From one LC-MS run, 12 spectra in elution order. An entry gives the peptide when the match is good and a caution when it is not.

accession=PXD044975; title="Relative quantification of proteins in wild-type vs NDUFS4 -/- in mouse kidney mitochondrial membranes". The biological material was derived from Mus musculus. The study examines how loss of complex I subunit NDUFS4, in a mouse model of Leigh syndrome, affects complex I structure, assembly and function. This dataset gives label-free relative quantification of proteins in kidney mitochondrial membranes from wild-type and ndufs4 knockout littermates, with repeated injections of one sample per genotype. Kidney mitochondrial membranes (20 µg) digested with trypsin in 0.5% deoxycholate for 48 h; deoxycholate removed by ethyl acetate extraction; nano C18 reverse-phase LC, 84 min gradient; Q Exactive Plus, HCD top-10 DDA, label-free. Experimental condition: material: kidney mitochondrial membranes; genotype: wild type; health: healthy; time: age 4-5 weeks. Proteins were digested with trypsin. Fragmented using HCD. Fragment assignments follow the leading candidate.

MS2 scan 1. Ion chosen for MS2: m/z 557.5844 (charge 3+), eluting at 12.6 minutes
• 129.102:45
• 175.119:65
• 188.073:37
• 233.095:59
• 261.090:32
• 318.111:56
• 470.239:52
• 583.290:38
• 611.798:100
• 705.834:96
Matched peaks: 175.119 -> y1, 233.095 -> a2, 261.090 -> b2, 318.111 -> b3, 470.239 -> y8 2+, 583.290 -> y10 2+, 611.798 -> y11 2+, 705.834 -> y13 2+
Peptide: MEGMGPEHSSARPER (90%)
Modified residues: none; Calculated mass: 1669.7301 Da; Mass error: +0.8 ppm; Intensity explained: 86%; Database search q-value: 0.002; Stretches of unproven order: M1-E2, P6-E7, H8-E14

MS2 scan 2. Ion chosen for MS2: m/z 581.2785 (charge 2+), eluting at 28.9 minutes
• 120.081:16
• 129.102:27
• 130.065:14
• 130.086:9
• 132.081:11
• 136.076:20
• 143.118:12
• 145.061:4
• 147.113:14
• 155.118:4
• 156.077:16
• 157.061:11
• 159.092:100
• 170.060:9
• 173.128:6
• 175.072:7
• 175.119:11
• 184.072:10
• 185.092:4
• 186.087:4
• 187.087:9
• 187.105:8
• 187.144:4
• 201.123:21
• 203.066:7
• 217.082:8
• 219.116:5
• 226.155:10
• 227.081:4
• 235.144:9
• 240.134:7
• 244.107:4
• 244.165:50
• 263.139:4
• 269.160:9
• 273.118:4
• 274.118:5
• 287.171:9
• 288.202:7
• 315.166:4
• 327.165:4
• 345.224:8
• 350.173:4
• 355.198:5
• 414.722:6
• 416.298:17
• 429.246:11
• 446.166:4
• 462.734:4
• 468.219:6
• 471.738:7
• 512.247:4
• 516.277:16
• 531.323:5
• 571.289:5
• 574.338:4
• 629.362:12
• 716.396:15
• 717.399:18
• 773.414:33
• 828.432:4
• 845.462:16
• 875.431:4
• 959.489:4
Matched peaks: 129.102 -> y1-H2O, 130.086 -> y1-NH3, 145.061 -> internal GS, 147.113 -> y1, 159.092 -> imm(W), 173.128 -> internal SL-CO, 175.072 -> a2, 186.087 -> internal GQ, 201.123 -> internal SL, 203.066 -> b2, 226.155 -> y2-H2O, 244.107 -> internal WG, 244.165 -> y2, 273.118 -> internal SGQ, 355.198 -> y3-NH3, 429.246 -> y4, 446.166 -> b4, 471.738 -> y9-NH3 2+, 516.277 -> y5, 629.362 -> y6, 716.396 -> y7, 773.414 -> y8, 959.489 -> y9
Peptide: SDWGSLSGQPK (99%)
Modified residues: none; Calculated mass: 1160.5462 Da; Mass error: -3.2 ppm; Intensity explained: 52%; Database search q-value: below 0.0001; Stretches of unproven order: S1-D2, G8-Q9

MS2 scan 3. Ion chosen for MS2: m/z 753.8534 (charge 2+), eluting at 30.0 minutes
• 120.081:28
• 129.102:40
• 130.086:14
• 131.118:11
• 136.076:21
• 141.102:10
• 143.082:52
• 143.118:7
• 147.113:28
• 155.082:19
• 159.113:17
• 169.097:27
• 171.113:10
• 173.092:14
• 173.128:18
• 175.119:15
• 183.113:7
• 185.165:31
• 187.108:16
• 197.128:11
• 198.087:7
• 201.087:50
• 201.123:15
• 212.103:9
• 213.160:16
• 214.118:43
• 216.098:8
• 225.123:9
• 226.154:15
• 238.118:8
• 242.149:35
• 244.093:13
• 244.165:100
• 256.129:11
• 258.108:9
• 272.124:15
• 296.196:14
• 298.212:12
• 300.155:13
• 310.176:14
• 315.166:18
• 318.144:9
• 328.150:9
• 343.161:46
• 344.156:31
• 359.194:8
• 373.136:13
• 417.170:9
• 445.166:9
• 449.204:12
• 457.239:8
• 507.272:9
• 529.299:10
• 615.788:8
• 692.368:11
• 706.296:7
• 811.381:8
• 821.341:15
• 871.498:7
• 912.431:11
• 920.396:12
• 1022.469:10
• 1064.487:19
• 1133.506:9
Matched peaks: 120.081 -> imm(F), 129.102 -> y1-H2O, 130.086 -> y1-NH3, 136.076 -> imm(Y), 147.113 -> y1, 258.108 -> b3-H2O, 811.381 -> y7, 912.431 -> y8
Peptide: SSTPGYTATEDTFK as its M+2 isotope (60%)

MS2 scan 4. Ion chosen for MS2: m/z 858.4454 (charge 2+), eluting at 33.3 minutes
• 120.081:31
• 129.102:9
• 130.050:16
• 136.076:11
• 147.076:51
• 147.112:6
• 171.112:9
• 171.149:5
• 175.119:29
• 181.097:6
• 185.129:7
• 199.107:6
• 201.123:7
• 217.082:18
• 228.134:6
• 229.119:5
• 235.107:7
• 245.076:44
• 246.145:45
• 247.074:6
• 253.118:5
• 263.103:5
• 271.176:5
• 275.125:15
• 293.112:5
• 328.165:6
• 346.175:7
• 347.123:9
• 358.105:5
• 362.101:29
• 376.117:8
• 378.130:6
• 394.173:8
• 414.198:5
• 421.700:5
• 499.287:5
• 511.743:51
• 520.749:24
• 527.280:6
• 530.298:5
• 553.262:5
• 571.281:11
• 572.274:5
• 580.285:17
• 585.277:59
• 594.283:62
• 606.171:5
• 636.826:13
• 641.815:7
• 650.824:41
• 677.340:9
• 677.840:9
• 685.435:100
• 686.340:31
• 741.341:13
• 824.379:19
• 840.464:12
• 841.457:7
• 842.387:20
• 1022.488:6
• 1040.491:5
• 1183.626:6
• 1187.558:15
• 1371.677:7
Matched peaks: 120.081 -> imm(F), 130.050 -> y1-NH3, 147.076 -> y1, 171.112 -> internal AV, 181.097 -> internal TP-H2O, 185.129 -> internal IA, 199.107 -> internal TP, 201.123 -> internal VT, 228.134 -> y2-H2O, 229.119 -> y2-NH3, 246.145 -> y2, 275.125 -> b2, 328.165 -> internal PTF-H2O, 346.175 -> internal PTF, 394.173 -> b3-H2O, 421.700 -> b7 2+, 511.743 -> b9-H2O 2+, 520.749 -> b9 2+, 530.298 -> internal PTFIA, 585.277 -> b10-H2O 2+, 594.283 -> b10 2+, 641.815 -> b11-H2O 2+, 650.824 -> b11 2+, 677.340 -> b12-H2O 2+, 677.840 -> b12-H2O 2+ isotope, 686.340 -> b12 2+, 741.341 -> b6, 824.379 -> b7-H2O, 842.387 -> b7, 1022.488 -> b9-H2O, 1040.491 -> b9, 1187.558 -> b10, 1371.677 -> b12
Peptide: HHHTEVTPTFIAVVQ (99%)
Modified residues: none; Calculated mass: 1714.8791 Da; Mass error: -1.7 ppm; Intensity explained: 60%; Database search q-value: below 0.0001; Stretches of unproven order: H3-V6, P8-T9

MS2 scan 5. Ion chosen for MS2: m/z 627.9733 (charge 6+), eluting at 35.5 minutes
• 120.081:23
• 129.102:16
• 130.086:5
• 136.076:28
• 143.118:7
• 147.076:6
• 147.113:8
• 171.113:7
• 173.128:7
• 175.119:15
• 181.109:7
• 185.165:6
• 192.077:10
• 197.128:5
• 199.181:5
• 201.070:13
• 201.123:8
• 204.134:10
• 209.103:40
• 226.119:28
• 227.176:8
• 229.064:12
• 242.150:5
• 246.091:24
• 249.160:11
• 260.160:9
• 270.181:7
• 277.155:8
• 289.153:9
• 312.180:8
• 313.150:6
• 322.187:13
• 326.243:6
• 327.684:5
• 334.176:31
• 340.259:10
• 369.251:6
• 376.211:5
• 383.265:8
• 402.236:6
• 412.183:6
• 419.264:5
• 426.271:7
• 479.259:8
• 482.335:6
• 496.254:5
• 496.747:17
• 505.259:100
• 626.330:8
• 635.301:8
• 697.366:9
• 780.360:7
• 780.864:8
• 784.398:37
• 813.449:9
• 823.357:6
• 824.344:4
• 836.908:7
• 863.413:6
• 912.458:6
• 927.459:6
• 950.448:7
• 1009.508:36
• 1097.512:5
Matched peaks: 120.081 -> imm(F), 136.076 -> imm(Y), 175.119 -> y1, 312.180 -> y2, 635.301 -> y5, 780.360 -> y13 2+, 780.864 -> y13 2+ isotope, 836.908 -> y14 2+, 863.413 -> y7, 950.448 -> y8, 1097.512 -> y9
Peptide: NAITIDYTNDLLYWADAHLGYIEFSDLEGHHR (90%)
Modified residues: none; Calculated mass: 3761.7750 Da; Mass error: +5.6 ppm; Intensity explained: 16%; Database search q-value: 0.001; Stretches of unproven order: N1-H18, G20-E23, D26-L27, E28-H30

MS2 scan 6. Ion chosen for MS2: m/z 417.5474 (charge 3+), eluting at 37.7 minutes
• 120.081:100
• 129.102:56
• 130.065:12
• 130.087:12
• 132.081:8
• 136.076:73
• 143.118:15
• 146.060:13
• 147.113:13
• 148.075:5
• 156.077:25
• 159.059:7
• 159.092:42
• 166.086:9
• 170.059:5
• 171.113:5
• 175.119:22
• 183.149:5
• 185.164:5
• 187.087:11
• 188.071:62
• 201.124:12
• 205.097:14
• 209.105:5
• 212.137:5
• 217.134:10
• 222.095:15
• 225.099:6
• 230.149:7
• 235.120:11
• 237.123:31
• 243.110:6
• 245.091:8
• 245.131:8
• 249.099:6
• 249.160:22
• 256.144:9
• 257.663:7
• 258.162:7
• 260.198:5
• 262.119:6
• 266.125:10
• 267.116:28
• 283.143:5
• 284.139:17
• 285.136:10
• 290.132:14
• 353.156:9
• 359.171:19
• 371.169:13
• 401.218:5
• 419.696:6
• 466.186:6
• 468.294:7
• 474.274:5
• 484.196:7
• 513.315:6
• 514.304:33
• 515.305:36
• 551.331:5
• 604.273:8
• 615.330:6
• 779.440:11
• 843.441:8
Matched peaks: 129.102 -> y1-H2O, 130.087 -> y1-NH3, 136.076 -> imm(Y), 147.113 -> y1, 260.198 -> y2, 267.116 -> a2, 468.294 -> y4, 551.331 -> y5-CH4SO, 615.330 -> y5, 779.440 -> y7-CH4SO, 843.441 -> y7
Peptide: MYLDIM[Oxidation]HALK (80%)

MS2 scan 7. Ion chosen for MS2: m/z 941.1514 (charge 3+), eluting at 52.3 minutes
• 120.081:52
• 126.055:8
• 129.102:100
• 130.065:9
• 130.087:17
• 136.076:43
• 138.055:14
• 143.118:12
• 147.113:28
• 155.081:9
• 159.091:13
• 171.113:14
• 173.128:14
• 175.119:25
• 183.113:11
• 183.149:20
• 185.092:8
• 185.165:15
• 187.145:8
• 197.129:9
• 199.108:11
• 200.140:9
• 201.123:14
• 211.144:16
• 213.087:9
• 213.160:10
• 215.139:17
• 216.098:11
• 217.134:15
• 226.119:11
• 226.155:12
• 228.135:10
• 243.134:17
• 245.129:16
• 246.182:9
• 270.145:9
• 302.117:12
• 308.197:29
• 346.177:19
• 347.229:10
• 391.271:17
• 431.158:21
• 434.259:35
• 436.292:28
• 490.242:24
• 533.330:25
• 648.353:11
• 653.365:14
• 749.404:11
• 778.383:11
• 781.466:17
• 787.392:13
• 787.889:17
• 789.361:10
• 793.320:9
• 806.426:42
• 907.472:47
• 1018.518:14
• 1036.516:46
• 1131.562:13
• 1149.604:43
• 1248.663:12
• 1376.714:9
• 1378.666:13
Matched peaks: 120.081 -> imm(F), 129.102 -> y1-H2O, 130.087 -> y1-NH3, 143.118 -> internal AV-CO, 147.113 -> y1, 155.081 -> internal PG, 171.113 -> internal AV, 173.128 -> internal TV-CO, 183.113 -> internal TV-H2O, 183.149 -> internal PL-CO, 185.165 -> internal VL-CO, 199.108 -> internal TP, 201.123 -> internal TV, 211.144 -> internal PL, 213.160 -> internal VL, 215.139 -> internal LE-CO, 216.098 -> internal SGA, 217.134 -> internal PF-CO, 226.155 -> b2, 228.135 -> internal GAV, 243.134 -> internal LE, 245.129 -> internal PF, 246.182 -> y2, 302.117 -> internal PGM[Oxidation], 308.197 -> internal PPL, 346.177 -> internal PFT, 347.229 -> y3, 431.158 -> internal PGM[Oxidation]E, 434.259 -> y4, 436.292 -> b4, 533.330 -> y5, 648.353 -> y6, 653.365 -> internal PPLPFT, 749.404 -> y7, 778.383 -> b15-H2O 2+, 781.466 -> b7, 787.392 -> b15 2+, 787.889 -> b15 2+ isotope, 806.426 -> y8, 907.472 -> y9, 1018.518 -> y10-H2O, 1036.516 -> y10, 1149.604 -> y11, 1248.663 -> y12, 1376.714 -> y14
Peptide: KPPLPFTPGM[Oxidation]EFSGAVLETGTDVSTVK (98%)
Modified residues: oxidation on M10; Calculated mass: 2820.4255 Da; Mass error: +2.4 ppm; Intensity explained: 78%; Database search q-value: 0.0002; Stretches of unproven order: K1-P2, P3-L4, P5-T7, P8-S13, G14-A15

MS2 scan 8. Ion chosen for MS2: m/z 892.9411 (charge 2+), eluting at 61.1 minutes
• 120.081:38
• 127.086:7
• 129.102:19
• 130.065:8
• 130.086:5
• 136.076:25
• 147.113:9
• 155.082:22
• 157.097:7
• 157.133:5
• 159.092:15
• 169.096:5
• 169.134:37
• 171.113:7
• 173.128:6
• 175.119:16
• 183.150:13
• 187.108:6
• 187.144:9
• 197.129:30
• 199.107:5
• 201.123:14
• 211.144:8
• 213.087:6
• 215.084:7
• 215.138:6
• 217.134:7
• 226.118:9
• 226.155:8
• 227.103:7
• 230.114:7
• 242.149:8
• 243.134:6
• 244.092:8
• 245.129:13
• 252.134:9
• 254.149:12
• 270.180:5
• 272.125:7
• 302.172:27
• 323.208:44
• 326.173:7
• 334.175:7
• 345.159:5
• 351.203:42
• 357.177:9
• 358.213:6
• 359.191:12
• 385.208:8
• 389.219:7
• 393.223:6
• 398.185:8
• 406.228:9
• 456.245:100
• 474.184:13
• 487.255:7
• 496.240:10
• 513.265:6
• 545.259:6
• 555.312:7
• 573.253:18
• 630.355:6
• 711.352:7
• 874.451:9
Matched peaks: 187.108 -> y2-H2O, 242.149 -> b2, 252.134 -> internal PGP, 254.149 -> internal VPG, 270.180 -> internal VGL, 272.125 -> internal DVG, 302.172 -> y3, 345.159 -> internal GGMV, 351.203 -> internal VPGP, 357.177 -> b3, 359.191 -> y4, 385.208 -> internal DVGL, 456.245 -> b4, 474.184 -> internal PMGGM, 496.240 -> b5-NH3, 513.265 -> b5, 555.312 -> y6, 573.253 -> internal PMGGMV
Peptide: IQDVGLMPMGGMVPGPVS (80%)

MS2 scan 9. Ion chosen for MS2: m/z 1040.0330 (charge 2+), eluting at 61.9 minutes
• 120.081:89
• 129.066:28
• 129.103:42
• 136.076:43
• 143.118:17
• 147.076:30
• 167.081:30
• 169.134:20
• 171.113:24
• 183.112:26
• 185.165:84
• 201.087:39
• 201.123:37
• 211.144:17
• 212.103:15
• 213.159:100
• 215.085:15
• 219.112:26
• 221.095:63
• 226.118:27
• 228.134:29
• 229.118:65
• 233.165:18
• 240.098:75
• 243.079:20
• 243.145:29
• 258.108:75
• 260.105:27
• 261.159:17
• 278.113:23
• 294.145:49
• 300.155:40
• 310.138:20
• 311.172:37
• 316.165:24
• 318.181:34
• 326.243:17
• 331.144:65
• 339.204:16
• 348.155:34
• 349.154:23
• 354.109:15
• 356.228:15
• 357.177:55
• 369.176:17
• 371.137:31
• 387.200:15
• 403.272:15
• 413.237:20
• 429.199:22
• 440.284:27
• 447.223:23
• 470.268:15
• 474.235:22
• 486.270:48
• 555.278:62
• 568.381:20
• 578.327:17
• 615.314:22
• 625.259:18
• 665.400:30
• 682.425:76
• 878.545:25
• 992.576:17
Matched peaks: 120.081 -> imm(F), 136.076 -> imm(Y), 185.165 -> a2, 213.159 -> b2, 221.095 -> y2, 300.155 -> internal AEV, 311.172 -> internal NPV, 326.243 -> b3, 331.144 -> y3-H2O, 348.155 -> internal FAE, 349.154 -> y3, 356.228 -> internal LNK, 357.177 -> internal VEQ, 429.199 -> internal AEVE, 440.284 -> b4, 447.223 -> internal FAEV, 470.268 -> internal LNKN, 474.235 -> internal PVNY, 568.381 -> b5, 578.327 -> b10 2+, 665.400 -> b6-NH3, 682.425 -> b6, 878.545 -> b8
Peptide: LVLNKNPVNYFAEVEQMA (99%)
Modified residues: none; Calculated mass: 2078.0507 Da; Mass error: +0.4 ppm; Intensity explained: 44%; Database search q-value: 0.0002; Stretches of unproven order: L1-V2, P7-V8, N9-Y10, F11-E15, M17-A18

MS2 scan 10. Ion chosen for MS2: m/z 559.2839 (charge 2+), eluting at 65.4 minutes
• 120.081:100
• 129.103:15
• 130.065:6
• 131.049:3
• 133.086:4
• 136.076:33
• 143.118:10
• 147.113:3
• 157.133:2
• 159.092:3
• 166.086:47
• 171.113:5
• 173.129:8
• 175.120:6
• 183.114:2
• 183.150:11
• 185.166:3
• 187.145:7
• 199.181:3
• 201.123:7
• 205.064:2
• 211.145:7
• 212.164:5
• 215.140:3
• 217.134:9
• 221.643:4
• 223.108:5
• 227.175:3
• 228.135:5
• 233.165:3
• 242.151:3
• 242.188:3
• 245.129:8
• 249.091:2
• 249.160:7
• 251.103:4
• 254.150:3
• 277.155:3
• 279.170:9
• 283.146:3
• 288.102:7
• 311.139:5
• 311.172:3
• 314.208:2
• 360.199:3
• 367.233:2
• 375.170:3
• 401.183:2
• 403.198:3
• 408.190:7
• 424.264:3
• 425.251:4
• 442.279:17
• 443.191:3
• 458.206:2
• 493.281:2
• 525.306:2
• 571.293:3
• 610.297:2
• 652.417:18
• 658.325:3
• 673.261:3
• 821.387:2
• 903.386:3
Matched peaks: 120.081 -> imm(F), 136.076 -> imm(Y), 143.118 -> a2, 166.086 -> y1, 171.113 -> b2, 173.129 -> internal LS-CO, 183.114 -> internal LS-H2O, 187.145 -> internal TL-CO, 201.123 -> internal LS, 205.064 -> internal GM[Oxidation], 215.140 -> internal TL, 223.108 -> internal SY-CO, 228.135 -> b3, 249.091 -> internal M[Oxidation]T, 249.160 -> internal YL-CO, 251.103 -> internal SY, 277.155 -> internal YL, 279.170 -> y2, 311.172 -> b4-CH4SO, 375.170 -> b4, 458.206 -> b5-H2O, 525.306 -> b6-CH4SO, 571.293 -> b6-H2O, 658.325 -> b7-H2O, 821.387 -> b8-H2O
Peptide: GLGM[Oxidation]TLSYLF (99%)
Modified residues: oxidation on M4; Calculated mass: 1116.5525 Da; Mass error: +0.6 ppm; Intensity explained: 58%; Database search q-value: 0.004; Stretches of unproven order: G1-L2, T5-Y8

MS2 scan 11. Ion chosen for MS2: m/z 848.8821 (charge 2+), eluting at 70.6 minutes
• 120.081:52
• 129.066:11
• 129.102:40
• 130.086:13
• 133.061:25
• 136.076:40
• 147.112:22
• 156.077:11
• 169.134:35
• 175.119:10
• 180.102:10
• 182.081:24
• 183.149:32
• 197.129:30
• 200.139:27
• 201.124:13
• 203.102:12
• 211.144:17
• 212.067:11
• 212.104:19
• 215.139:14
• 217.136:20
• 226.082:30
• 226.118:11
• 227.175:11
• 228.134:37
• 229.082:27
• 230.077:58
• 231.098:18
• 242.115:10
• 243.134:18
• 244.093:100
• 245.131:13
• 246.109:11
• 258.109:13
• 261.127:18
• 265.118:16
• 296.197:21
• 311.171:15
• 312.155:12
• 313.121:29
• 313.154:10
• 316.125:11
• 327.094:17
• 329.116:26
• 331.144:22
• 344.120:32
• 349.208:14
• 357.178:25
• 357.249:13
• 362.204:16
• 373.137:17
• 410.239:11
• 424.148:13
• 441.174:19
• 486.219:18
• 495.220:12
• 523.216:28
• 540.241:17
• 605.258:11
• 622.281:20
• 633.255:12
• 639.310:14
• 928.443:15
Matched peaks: 136.076 -> imm(Y), 182.081 -> y1, 212.067 -> b2-H2O, 230.077 -> b2, 296.197 -> internal PVV, 311.171 -> internal NPV, 313.121 -> y2, 316.125 -> a3, 327.094 -> b3-NH3, 344.120 -> b3, 357.178 -> internal LEN, 373.137 -> internal ENE, 410.239 -> internal NPVV, 424.148 -> b4-NH3, 441.174 -> b4, 486.219 -> internal LENE, 523.216 -> b5-NH3, 540.241 -> b5, 622.281 -> b6-NH3, 639.310 -> b6
Peptide: DNNPVVM[Oxidation]LENELMY (55%); alternatively DNNPVVMLENELM[Oxidation]Y (40%)

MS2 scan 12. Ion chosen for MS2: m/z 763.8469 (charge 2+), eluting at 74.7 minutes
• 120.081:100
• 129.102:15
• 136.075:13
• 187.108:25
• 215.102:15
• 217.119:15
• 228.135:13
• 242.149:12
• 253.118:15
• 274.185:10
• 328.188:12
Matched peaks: 120.081 -> imm(F), 187.108 -> a2, 215.102 -> b2, 228.135 -> internal LN, 242.149 -> internal LQ, 253.118 -> y2, 328.188 -> b3
Peptide: DVLQEMEMLNAFS (70%)